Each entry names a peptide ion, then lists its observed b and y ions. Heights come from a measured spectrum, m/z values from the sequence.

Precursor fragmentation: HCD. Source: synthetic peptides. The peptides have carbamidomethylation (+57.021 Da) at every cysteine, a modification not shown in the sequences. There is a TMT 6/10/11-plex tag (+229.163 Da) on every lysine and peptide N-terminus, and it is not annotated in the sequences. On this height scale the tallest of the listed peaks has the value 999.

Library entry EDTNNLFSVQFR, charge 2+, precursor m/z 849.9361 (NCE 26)
```text
1. 175.119 340 y1+
2. 322.187 90 y2+
3. 359.213 340 b1+
4. 450.246 140 y3+
5. 474.240 999 b2+
6. 549.314 50 y4+
7. 575.287 100 b3+
8. 636.346 150 y5+
9. 689.330 100 b4+
10. 783.415 170 y6+
11. 803.373 220 b5+
12. 896.499 110 y7+
13. 916.457 320 b6+
14. 1010.542 80 y8+
15. 1063.526 270 b7+
16. 1124.585 100 y9+
17. 1150.558 150 b8+
18. 1225.632 679 y10+
19. 1249.626 180 b9+
20. 1340.659 200 y11+
21. 1377.685 130 b10+
22. 1524.753 110 b11+
```

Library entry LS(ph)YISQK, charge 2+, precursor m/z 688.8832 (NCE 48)
```text
1. 343.254 889 b1+
2. 376.276 999 y1+
3. 504.334 390 y2+
4. 591.366 709 y3+
5. 704.450 240 y4+
```

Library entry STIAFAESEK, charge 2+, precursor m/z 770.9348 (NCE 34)
```text
1. 317.202 609 b1+
2. 376.276 939 y1+
3. 418.250 969 b2+
4. 505.318 260 y2+
5. 531.334 829 b3+
6. 592.350 629 y3+
7. 602.371 999 b4+
8. 721.393 370 y4+
9. 749.440 639 b5+
10. 792.430 579 y5+
11. 820.477 320 b6+
12. 939.498 410 y6+
13. 949.519 270 b7+
14. 1010.536 490 y7+
15. 1036.551 90 b8+
16. 1123.620 140 y8+
17. 1165.594 100 b9+
18. 1224.667 100 y9+
```

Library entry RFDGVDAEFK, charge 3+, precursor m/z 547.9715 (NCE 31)
```text
1. 193.639 10 b1++
2. 262.176 30 y2++
3. 324.687 500 b3++
4. 353.198 50 b4++
5. 376.276 180 y1+
6. 402.732 60 b5++
7. 460.245 999 b6++
8. 495.764 110 b7++
9. 523.344 290 y2+
10. 560.285 220 b8++
11. 633.819 40 b9++
12. 648.367 20 b3+
13. 652.387 110 y3+
14. 705.388 10 b4+
15. 723.424 320 y4+
16. 804.457 20 b5+
17. 838.451 50 y5+
18. 919.484 40 b6+
19. 990.521 10 b7+
20. 994.541 110 y7+
21. 1119.563 20 b8+
```

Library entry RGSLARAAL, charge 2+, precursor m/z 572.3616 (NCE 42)
```text
1. 132.102 432 y1+
2. 203.139 432 y2+
3. 274.176 27 y3+
4. 322.208 108 b4++
5. 357.727 162 b5++
6. 386.271 432 b1+
7. 430.277 108 y4+
8. 435.777 999 b6++
9. 471.296 216 b7++
10. 501.314 162 y5+
11. 506.814 486 b8++
12. 530.325 54 b3+
13. 614.398 108 y6+
14. 643.409 162 b4+
15. 701.430 108 y7+
16. 714.446 432 b5+
17. 758.452 891 y8+
```

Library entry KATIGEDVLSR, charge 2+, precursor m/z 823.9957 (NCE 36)
```text
1. 175.119 410 y1+
2. 262.151 80 y2+
3. 375.235 80 y3+
4. 474.303 999 y4+
5. 529.834 50 b6++
6. 587.348 579 b7++
7. 587.428 220 b1+
8. 589.330 200 y5+
9. 636.882 340 b8++
10. 658.465 100 b2+
11. 693.424 140 b9++
12. 736.940 110 b10++
13. 759.513 90 b3+
14. 775.394 70 y7+
15. 872.597 70 b4+
16. 888.479 80 y8+
17. 989.526 50 y9+
18. 1058.661 90 b6+
19. 1060.563 160 y10+
20. 1173.688 320 b7+
21. 1472.872 40 b10+
```

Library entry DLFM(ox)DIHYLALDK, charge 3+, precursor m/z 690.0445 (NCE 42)
```text
1. 345.197 274 b1+
2. 376.276 999 y1+
3. 458.281 321 b2+
4. 491.303 357 y2+
5. 544.819 24 y7++
6. 559.281 190 b7++
7. 604.387 392 y3+
8. 605.350 416 b3+
9. 640.813 36 b8++
10. 675.424 571 y4+
11. 752.385 71 b4+
12. 788.508 440 y5+
13. 867.412 678 b5+
14. 951.571 274 y6+
15. 980.496 262 b6+
16. 1088.630 36 y7+
```

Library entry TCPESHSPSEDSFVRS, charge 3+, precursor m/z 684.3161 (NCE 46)
```text
1. 262.151 50 y2+
2. 331.218 290 b1+
3. 361.219 50 y3+
4. 471.221 50 b6++
5. 491.249 999 b2+
6. 508.288 180 y4+
7. 514.737 50 b7++
8. 588.301 70 b3+
9. 595.320 470 y5+
10. 710.347 110 y6+
11. 717.344 639 b4+
12. 804.376 500 b5+
13. 839.389 100 y7+
14. 926.421 160 y8+
15. 1023.474 280 y9+
16. 1110.506 90 y10+
```

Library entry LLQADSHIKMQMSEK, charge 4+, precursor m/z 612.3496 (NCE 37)
```text
1. 343.254 310 b1+
2. 376.276 470 y1+
3. 456.338 220 b2+
4. 488.969 470 b9+++
5. 497.780 360 b7++
6. 505.318 180 y2+
7. 530.635 110 y9+++
8. 532.650 190 b10+++
9. 554.322 150 b8++
10. 559.646 180 y10+++
11. 575.336 270 b11+++
12. 584.397 250 b3+
13. 592.350 490 y3+
14. 619.016 60 b12+++
15. 648.027 20 b13+++
16. 655.434 80 b4+
17. 670.378 999 y7++
18. 691.041 30 b14+++
19. 723.391 420 y4+
20. 726.920 639 y8++
21. 732.951 40 b9++
22. 770.461 779 b5+
23. 795.449 130 y9++
24. 798.471 50 b10++
25. 838.965 290 y10++
26. 851.449 150 y5+
27. 857.493 509 b6+
28. 862.500 50 b11++
29. 896.479 70 y11++
30. 931.997 50 y12++
31. 982.490 160 y6+
32. 994.552 70 b7+
```

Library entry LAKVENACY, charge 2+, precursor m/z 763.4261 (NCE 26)
```text
1. 342.112 130 y2+
2. 343.254 120 b1+
3. 413.149 30 y3+
4. 414.291 50 b2+
5. 435.812 130 b4++
6. 500.334 340 b5++
7. 527.192 30 y4+
8. 557.355 340 b6++
9. 592.874 490 b7++
10. 672.889 999 b8++
11. 771.549 70 b3+
12. 870.618 80 b4+
13. 999.660 100 b5+
14. 1112.561 100 y7+
15. 1113.703 60 b6+
16. 1183.598 240 y8+
17. 1184.740 130 b7+
```

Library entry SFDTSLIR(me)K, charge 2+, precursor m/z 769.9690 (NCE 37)
```text
1. 317.202 390 b1+
2. 376.276 799 y1+
3. 430.300 20 y5++
4. 464.271 140 b2+
5. 480.824 769 y6++
6. 538.337 20 y7++
7. 546.393 40 y2+
8. 579.298 999 b3+
9. 582.335 130 b8++
10. 659.477 30 y3+
11. 680.345 90 b4+
12. 767.377 260 b5+
13. 772.561 70 y4+
14. 859.593 110 y5+
15. 880.461 260 b6+
16. 960.640 609 y6+
17. 993.545 240 b7+
18. 1075.667 140 y7+
19. 1163.662 80 b8+
20. 1222.736 190 y8+
```

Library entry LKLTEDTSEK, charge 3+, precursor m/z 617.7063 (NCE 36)
```text
1. 343.254 140 b1+
2. 350.760 200 b2++
3. 376.276 260 y1+
4. 407.302 210 b3++
5. 457.826 210 b4++
6. 505.318 120 y2+
7. 522.347 220 b5++
8. 579.860 999 b6++
9. 592.350 220 y3+
10. 630.384 130 b7++
11. 673.900 90 b8++
12. 693.398 539 y4+
13. 700.512 40 b2+
14. 738.422 120 b9++
15. 754.932 180 y9++
16. 808.425 190 y5+
17. 813.596 30 b3+
18. 937.468 140 y6+
19. 1038.515 140 y7+
20. 1043.687 20 b5+
21. 1151.599 100 y8+
22. 1158.714 80 b6+
23. 1259.761 10 b7+
24. 1346.793 10 b8+
25. 1475.836 20 b9+
```

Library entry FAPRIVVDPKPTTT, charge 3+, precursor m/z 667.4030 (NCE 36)
```text
1. 221.113 10 y2+
2. 351.218 70 b4++
3. 377.239 30 b1+
4. 419.214 70 y4+
5. 448.276 60 b2+
6. 457.295 20 b6++
7. 506.829 30 b7++
8. 564.342 999 b8++
9. 776.472 20 y5+
10. 776.967 10 y12++
11. 791.498 40 b10++
12. 812.485 20 y13++
13. 873.524 350 y6+
14. 988.551 20 y7+
15. 1127.677 90 b8+
```

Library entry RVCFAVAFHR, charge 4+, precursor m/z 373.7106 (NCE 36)
```text
1. 156.593 170 y2++
2. 175.119 739 y1+
3. 193.639 40 b1++
4. 230.127 90 y3++
5. 234.134 20 y6+++
6. 243.174 30 b2++
7. 265.645 20 y4++
8. 312.178 519 y2+
9. 323.189 470 b3++
10. 386.271 20 b1+
11. 396.723 480 b4++
12. 432.242 999 b5++
13. 459.246 420 y3+
14. 481.776 270 b6++
15. 485.340 60 b2+
16. 517.294 40 b7++
17. 530.283 340 y4+
18. 629.352 70 y5+
19. 645.370 40 b3+
20. 700.389 20 y6+
21. 792.439 120 b4+
22. 847.457 20 y7+
23. 863.476 250 b5+
24. 962.544 30 b6+
```